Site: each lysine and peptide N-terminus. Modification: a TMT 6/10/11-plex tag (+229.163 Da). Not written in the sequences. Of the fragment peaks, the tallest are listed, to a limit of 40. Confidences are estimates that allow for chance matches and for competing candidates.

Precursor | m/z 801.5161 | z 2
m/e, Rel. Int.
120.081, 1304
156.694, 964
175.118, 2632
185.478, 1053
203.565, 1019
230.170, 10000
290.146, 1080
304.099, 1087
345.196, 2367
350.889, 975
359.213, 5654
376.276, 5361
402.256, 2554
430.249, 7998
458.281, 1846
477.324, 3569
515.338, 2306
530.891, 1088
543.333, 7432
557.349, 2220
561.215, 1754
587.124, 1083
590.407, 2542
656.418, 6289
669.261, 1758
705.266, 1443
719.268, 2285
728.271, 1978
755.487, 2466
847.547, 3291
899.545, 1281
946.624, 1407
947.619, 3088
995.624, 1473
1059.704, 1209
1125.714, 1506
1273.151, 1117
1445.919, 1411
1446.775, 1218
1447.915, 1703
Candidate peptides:
#1 EAIIVGSIITK | 99%
Mods: only the fixed ones
Elemental formula: C68[13C]8H134N14[15N]2O20
Theoretical neutral mass: 1601.0169 Da
Intensity explained: 63%
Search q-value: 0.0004
Protein match: Bystin (BYSL, A0A8C0MBF4)
Protein positions: 304-314
Organism: Canis lupus
What each peak is:
mz,ion
230.170,whole tag
359.213,b1
376.276,y1
402.256,a2
430.249,b2
477.324,y2
515.338,a3
543.333,b3
590.407,y3
656.418,b4
755.487,b5
847.547,y6
899.545,b7
946.624,y7
1059.704,y8
1125.714,b9

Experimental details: Species of origin: Canis lupus familiaris. Sample conditions: strain: MDCK-II. The protein sample was treated with trypsin for digestion. Mass spectrometer: Orbitrap Fusion Lumos.